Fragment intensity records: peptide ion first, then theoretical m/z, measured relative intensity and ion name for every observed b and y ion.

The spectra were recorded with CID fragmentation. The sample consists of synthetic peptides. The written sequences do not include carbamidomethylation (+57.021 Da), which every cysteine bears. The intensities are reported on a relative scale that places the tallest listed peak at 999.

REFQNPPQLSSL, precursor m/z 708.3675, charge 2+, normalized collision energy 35
(219.134 40) "y2", (306.166 90) "y3", (419.250 40) "y4", (433.219 20) "b3", (499.246 40) "b8^2+",
(547.309 30) "y5", (555.788 230) "b9^2+", (561.278 140) "b4", (599.304 390) "b10^2+", (642.820 270) "b11^2+",
(644.361 90) "y6", (675.321 999) "b5", (741.414 859) "y7", (772.374 40) "b6", (855.457 120) "y8",
(983.516 20) "y9", (997.485 140) "b8", (1110.569 260) "b9", (1197.601 60) "b10"

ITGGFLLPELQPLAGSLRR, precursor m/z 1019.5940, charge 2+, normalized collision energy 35
(329.182 59) "b4", (331.220 15) "y2", (444.304 15) "y3", (476.250 118) "b5", (499.299 15) "y9^2+",
(531.336 29) "y4", (555.841 88) "y10^2+", (588.358 44) "y5", (589.334 176) "b6", (659.395 88) "y6",
(668.888 323) "y12^2+", (702.419 118) "b7", (772.479 29) "y7", (781.972 147) "y14^2+", (799.471 44) "b8",
(855.507 103) "y15^2+", (869.532 279) "y8", (884.017 632) "y16^2+", (912.528 264) "y17^2+", (928.514 103) "b9",
(932.538 118) "b18^2+", (963.052 176) "y18^2+", (997.590 999) "y9", (1041.598 59) "b10", (1110.674 411) "y10",
(1169.656 29) "b11", (1239.717 29) "y11", (1266.709 44) "b12", (1336.770 529) "y12", (1379.793 15) "b13",
(1449.854 59) "y13", (1450.830 15) "b14", (1507.852 44) "b15", (1562.938 44) "y14", (1594.884 29) "b16",
(1864.069 294) "b18"

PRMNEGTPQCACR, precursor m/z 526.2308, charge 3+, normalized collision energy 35
(175.119 20) "y1", (254.161 10) "b2", (283.612 30) "y4^2+", (314.647 20) "b5^2+", (335.150 30) "y2",
(343.158 20) "b6^2+", (385.202 80) "b3", (393.682 100) "b7^2+", (396.168 999) "y6^2+", (406.187 60) "y3",
(442.208 20) "b8^2+", (446.692 70) "y7^2+", (475.203 20) "y8^2+", (499.245 50) "b4", (506.237 90) "b9^2+",
(539.724 10) "y9^2+", (566.217 160) "y4", (586.253 40) "b10^2+", (621.771 20) "b11^2+", (628.287 40) "b5",
(662.266 10) "y11^2+", (685.309 30) "b6", (694.276 90) "y5", (701.787 10) "b12^2+", (786.356 350) "b7",
(791.329 180) "y6"

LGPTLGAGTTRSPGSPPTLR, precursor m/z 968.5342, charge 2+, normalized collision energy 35
(288.203 20) "y2", (369.213 20) "b4", (482.297 20) "b5", (486.303 80) "y4", (534.301 50) "y10^2+",
(539.319 60) "b6", (583.356 919) "y5", (584.825 190) "y11^2+", (610.356 50) "b7", (633.844 20) "b14^2+",
(635.349 70) "y12^2+", (663.860 90) "y13^2+", (667.377 30) "b8", (670.388 110) "y6", (677.360 20) "b15^2+",
(699.378 100) "y14^2+", (725.886 20) "b16^2+", (727.410 150) "y7", (768.425 20) "b9", (774.412 10) "b17^2+",
(784.431 170) "y16^2+", (824.462 999) "y8", (834.955 40) "y17^2+", (869.473 30) "b10", (881.478 90) "b19^2+",
(883.481 170) "y18^2+", (911.495 909) "y9", (1025.574 400) "b11", (1067.596 30) "y10", (1112.606 370) "b12",
(1168.643 40) "y11", (1209.659 60) "b13", (1266.680 250) "b14", (1269.691 30) "y12", (1326.712 140) "y13",
(1353.712 819) "b15", (1397.750 20) "y14", (1450.765 40) "b16", (1454.771 30) "y15", (1567.855 20) "y16",
(1648.865 50) "b18", (1761.949 310) "b19"

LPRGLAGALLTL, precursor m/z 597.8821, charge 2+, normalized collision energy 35
(233.150 300) "y2", (346.234 90) "y3", (367.245 30) "b3", (368.727 50) "b8^2+", (424.267 20) "b4",
(425.269 290) "b9^2+", (459.318 70) "y4", (481.811 360) "b10^2+", (492.814 20) "y10^2+", (530.355 20) "y5",
(532.335 999) "b11^2+", (537.351 40) "b5", (541.340 60) "y11^2+", (587.376 40) "y6", (608.388 60) "b6",
(658.413 20) "y7", (665.409 20) "b7", (736.446 220) "b8", (828.519 10) "y9", (849.531 430) "b9",
(962.615 679) "b10", (1063.662 20) "b11"